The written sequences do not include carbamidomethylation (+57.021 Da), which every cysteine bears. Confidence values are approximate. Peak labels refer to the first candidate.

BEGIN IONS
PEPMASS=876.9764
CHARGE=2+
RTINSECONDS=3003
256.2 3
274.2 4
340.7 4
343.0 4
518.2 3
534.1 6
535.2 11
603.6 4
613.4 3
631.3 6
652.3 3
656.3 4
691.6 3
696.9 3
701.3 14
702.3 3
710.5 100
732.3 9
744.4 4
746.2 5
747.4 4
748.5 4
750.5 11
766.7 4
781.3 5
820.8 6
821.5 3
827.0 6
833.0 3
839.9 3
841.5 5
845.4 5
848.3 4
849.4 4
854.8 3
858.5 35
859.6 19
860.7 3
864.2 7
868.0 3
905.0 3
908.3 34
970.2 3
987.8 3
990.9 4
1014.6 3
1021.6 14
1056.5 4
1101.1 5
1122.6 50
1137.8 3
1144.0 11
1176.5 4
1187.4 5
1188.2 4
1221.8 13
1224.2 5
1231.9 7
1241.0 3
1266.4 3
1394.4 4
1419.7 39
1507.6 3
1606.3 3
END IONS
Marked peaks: 613.4 b6-H2O | 631.3 b6 | 701.3 y13-H2O^2+ | 710.5 y13^2+ | 732.3 b7 | 750.5 y6 | 821.5 y7 | 845.4 b8 | 868.0 parent-H2O^2+ | 908.3 y8 | 1021.6 y9 | 1122.6 y10 | 1221.8 y11 | 1419.7 y13 | 1507.6 b14
Top candidate: YGIPTVTISAFEDIVK
Confidence: 99%
Molecular formula: C82H129N17O25
Calculated mass: 1751.9346 Da
Mass error: +2.1 ppm
Backbone bonds with an ion: 8 of 15
Source protein: UDP-N-acetylmuramate--L-alanine ligase (murC, A0ABY6HFR0)
Location: 420-435
Protein's organism: Acetobacterium wieringae
Precursor neutral mass: 1751.938 Da
Order not fixed by the main ion series: Y1-I3, P4-T5, F11-I14, V15-K16

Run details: Species listed for the study: Acetobacterium wieringae and Anaerotignum neopropionicum DSM 3847. Experimental condition: strain: Acetobacterium wieringae strain JM + Anaerotignum neopropionicum DSM 3847; material: cell pellet; treatment: carbon monoxide with 20 mM acetate; medium: basal medium with 1 mM formate, 0.1 g/L yeast extract, 20 mM acetate, CO/N2/CO2 (50:30:20) headspace; time: day 4; extract: SDS lysate, in-gel trypsin digest; fraction: gel slice 2. Protease: trypsin. Mass spectrometer LTQ Orbitrap, fragmentation CID. The fragment scans are low resolution (about ±0.5 m/z).